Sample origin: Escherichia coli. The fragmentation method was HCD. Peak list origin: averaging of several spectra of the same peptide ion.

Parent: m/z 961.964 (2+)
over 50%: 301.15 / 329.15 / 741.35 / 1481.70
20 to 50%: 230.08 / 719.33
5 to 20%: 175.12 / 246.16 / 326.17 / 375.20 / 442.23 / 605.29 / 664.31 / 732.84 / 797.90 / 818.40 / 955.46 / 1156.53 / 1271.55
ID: [Carbamyl]-ADVLPLDSNHVNTEEAR
Confidence: very high
Molecular formula: C79H127N25O31; Monoisotopic mass: 1921.9130 Da; Backbone bonds with an ion: 12 of 16; From protein: Aspartate--tRNA ligase (aspS, P21889); Location: 105-121; Order taken from the database: A1-D2, P5-L6, S8-N9, T13-E14
Peak assignments:
ion	m/z
b(3)	329.15
y(13)	1481.70
y(13)++	741.35
a(3)	301.15
b(2)	230.08
y(6)	719.33
y(10)	1156.53
y(13)-NH3++	732.84
y(2)	246.16
y(7)	818.40
y(14)++	797.90
y(8)	955.46
y(11)	1271.55
b(4)	442.23
internal PLD	326.17
internal PLDSNH	664.31
y(1)	175.12
y(5)	605.29
y(3)	375.20